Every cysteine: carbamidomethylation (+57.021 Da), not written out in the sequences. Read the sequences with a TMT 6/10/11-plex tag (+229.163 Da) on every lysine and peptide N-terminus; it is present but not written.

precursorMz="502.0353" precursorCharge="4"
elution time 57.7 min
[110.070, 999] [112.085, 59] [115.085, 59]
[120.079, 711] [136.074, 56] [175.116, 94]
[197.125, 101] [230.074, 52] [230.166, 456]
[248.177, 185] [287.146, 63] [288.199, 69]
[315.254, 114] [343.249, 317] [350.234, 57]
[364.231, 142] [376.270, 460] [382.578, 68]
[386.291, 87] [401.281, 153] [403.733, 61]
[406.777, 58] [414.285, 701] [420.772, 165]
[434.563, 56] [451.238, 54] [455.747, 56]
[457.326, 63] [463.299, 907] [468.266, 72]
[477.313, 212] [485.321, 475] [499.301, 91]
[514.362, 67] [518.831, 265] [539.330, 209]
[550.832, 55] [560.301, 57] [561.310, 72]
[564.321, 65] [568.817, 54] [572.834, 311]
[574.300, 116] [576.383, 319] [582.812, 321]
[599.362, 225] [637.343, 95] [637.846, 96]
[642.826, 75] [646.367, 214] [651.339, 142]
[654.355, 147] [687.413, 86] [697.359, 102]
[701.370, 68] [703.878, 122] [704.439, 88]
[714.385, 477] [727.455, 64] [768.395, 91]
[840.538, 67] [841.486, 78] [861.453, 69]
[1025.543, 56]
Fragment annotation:
- y1+ +K, 376.270
- y2+ +S, 463.299
- y3+ +L, 576.383
- y4+ +Q, 704.439
- y6++ +RH, 499.301
- y7++ +F, 572.834
- y8++ +F, 646.367
- y9++ +D, 703.878
- b1+ +L, 343.249
- b2+ +A, 414.285
- b3+ +A, 485.321
- b4+ +N, 599.362
- b5+ +D, 714.385
- b6+ +F, 861.453
- b8++ +FR, 582.812
- b9++ +H, 651.339
- b9+++, 434.563
- y4-NH3+, 687.413
- y7-NH3++, 564.321
- b5-NH3+, 697.359
- b8-NH3++, 574.300
- b9-NH3++, 642.826
- a1+, 315.254
- a2+, 386.291
- a3+, 457.326
- internal ND, 230.074
- internal FFR, 451.238
- Imm-H, 110.070
- Imm-R-NH3, 112.085
- Imm-F, 120.079
- intact tag, 230.166
Top candidate: LAANDFFRHQLSK (99%)
Elemental formula: C86[13C]8H147N23[15N]2O23 | Calculated mass: 2004.1311 Da | Error: -9.5 ppm | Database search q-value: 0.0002 | Protein match: Mitochondrial glutamate carrier 1 (Slc25a22, Q9D6M3) | Observed mass: 2004.112 Da | Order not fixed by the main ion series: none

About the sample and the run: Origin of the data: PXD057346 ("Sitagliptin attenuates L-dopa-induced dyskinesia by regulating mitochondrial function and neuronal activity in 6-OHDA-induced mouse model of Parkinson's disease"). The origin of the sample is Mus musculus. Protein digestion was performed with trypsin. Instrument used: Orbitrap Exploris 240. Fragmentation used: HCD.